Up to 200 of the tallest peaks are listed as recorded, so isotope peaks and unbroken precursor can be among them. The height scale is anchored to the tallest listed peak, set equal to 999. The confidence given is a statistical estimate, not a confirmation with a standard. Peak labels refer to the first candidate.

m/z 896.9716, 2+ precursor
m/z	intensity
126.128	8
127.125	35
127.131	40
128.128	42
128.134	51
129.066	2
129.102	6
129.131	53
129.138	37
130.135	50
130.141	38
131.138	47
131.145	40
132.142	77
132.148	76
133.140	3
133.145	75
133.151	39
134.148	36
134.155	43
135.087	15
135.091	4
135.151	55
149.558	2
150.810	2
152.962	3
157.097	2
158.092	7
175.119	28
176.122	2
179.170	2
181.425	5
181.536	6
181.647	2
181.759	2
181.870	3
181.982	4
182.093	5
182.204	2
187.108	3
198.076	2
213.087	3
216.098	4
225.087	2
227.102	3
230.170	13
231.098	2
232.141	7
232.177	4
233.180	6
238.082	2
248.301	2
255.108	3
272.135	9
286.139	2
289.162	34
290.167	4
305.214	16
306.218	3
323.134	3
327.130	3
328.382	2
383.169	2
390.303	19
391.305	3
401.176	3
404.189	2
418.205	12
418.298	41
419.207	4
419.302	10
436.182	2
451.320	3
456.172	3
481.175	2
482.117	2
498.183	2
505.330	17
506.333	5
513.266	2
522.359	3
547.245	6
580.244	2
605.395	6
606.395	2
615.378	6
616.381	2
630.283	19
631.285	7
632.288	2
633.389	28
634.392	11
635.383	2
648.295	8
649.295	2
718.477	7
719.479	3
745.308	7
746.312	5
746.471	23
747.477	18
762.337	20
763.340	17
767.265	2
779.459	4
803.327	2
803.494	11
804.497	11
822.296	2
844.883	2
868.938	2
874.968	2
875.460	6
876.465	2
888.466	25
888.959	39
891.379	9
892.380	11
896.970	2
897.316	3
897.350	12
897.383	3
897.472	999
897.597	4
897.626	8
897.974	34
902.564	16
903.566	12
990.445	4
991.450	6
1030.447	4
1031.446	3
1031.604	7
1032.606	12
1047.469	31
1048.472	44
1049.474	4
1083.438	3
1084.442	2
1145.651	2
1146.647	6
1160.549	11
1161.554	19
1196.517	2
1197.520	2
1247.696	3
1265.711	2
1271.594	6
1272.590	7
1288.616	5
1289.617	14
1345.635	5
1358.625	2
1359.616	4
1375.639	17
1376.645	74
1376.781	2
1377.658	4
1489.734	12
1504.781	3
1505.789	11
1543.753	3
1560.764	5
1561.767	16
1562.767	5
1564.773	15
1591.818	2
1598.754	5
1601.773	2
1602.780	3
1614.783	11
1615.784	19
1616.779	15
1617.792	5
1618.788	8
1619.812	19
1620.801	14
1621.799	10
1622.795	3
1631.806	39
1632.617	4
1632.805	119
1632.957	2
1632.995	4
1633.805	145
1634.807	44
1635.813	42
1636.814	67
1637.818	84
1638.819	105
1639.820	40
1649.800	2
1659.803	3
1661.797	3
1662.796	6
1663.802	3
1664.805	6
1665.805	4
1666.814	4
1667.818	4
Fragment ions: 175.119 = y1 +R, 289.162 = y2 +N, 418.205 = y3 +E, 547.245 = y4 +E, 648.295 = y5 +T, 762.337 = y6 +N, 891.379 = y7 +E, 990.445 = y8 +V, 1047.469 = y9 +G, 1160.549 = y10 +I, 1288.616 = y11 +Q, 1375.639 = y12 +S, 418.298 = b1 +(tmtpro)-L, 505.330 = b2 +S, 633.389 = b3 +Q, 746.471 = b4 +I, 803.494 = b5 +G, 902.564 = b6 +V, 1031.604 = b7 +E, 1145.651 = b8 +N, 1504.781 = b11 +TEE, 158.092 = y1-NH3, 272.135 = y2-NH3, 401.176 = y3-NH3, 630.283 = y5-H2O, 745.308 = y6-NH3, 1030.447 = y9-NH3, 1271.594 = y11-NH3, 1358.625 = y12-NH3, 615.378 = b3-H2O, 390.303 = a1, 605.395 = a3, 718.477 = a4, 888.466 = precursor-NH3(2+), 896.970 = precursor(2+), 286.139 = internal-GVE, 305.214 = intact tag, 126.128 = reporter, 127.125 = reporter, 127.131 = reporter, 128.128 = reporter, 128.134 = reporter, 129.131 = reporter, 129.138 = reporter, 130.135 = reporter, 130.141 = reporter, 131.138 = reporter, 131.145 = reporter, 132.142 = reporter, 132.148 = reporter, 133.140 = reporter, 133.145 = reporter, 133.151 = reporter, 134.148 = reporter, 134.155 = reporter, 135.151 = reporter, 176.122 = y1 iso1, 290.167 = y2 iso1, 306.218 = intact tag iso1, 391.305 = a1 iso1, 419.207 = y3 iso1, 419.302 = b1 iso1, 506.333 = b2 iso1, 606.395 = a3 iso1, 616.381 = b3-H2O iso1, 631.285 = y5-H2O iso1, 632.288 = y5-H2O iso2, 634.392 = b3 iso1, 649.295 = y5 iso1, 719.479 = a4 iso1, 746.312 = y6-NH3 iso1, 747.477 = b4 iso1, 763.340 = y6 iso1, 804.497 = b5 iso1, 903.566 = b6 iso1, 1031.446 = y9-NH3 iso1, 1272.590 = y11-NH3 iso1
Likeliest peptide: (tmtpro)-LSQIGVENTEENR
Posterior probability: 99%
Modifications: a TMTpro tag on the N-terminus; Molecular formula: C68[13C]7H126N20[15N]2O28; Precursor mass error: -0.1 ppm; Matched intensity: 37%; Backbone bonds with an ion: 12 of 12; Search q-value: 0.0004; From protein: Fructose-bisphosphate aldolase C (Aldoc, P05063); Location: 44-56

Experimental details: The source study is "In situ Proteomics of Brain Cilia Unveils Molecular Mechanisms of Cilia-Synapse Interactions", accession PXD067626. The sample derives from Mus musculus. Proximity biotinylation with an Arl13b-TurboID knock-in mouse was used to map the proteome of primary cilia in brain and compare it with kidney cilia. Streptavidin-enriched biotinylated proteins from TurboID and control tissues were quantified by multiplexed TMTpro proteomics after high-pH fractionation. Experimental condition: extract: streptavidin-enriched biotinylated proteins; fraction: fraction 1. Enzymatic digestion was performed using trypsin. For these spectra the fragmentation method was HCD.